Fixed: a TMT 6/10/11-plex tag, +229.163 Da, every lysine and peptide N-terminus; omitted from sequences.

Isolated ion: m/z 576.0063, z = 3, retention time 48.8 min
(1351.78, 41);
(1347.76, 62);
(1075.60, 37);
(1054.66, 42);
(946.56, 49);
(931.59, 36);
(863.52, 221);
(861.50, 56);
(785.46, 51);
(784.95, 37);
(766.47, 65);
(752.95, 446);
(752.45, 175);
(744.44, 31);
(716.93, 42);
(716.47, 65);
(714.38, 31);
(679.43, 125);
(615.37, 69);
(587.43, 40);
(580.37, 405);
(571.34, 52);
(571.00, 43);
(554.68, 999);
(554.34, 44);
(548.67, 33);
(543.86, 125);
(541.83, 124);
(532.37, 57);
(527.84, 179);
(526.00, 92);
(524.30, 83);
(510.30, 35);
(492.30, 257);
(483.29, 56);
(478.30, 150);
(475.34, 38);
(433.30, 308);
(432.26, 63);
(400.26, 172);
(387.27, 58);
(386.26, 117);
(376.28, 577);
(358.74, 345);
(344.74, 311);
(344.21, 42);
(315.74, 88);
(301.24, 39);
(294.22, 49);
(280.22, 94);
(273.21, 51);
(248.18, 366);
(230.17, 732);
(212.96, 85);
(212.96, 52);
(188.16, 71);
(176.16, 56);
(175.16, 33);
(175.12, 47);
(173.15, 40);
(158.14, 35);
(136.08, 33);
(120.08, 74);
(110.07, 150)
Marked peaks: 554.68 precursor-64^3, 230.17 tag ion, 376.28 y1, 580.37 y3, 358.74 b2^2, 433.30 y2, 863.52 precursor^2, 679.43 y4, 524.30 b5^2, 120.08 F immonium, 766.47 y5, 716.47 b2, 432.26 b3^2, 946.56 y7-64, 294.22 b1^2, 587.43 b1, 1075.60 y8-64
Ranked matches:
1. KEM[+15.9949]PSVFGK (confidence 99%)
Molecular formula: C70[13C]12H135N14[15N]3O20S | Calculated mass: 1725.0104 Da | Mass error: -7.7 ppm | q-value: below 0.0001

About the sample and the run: Origin (species): Equus caballus. Digestion enzyme: trypsin. The peptides were measured on Q Exactive HF.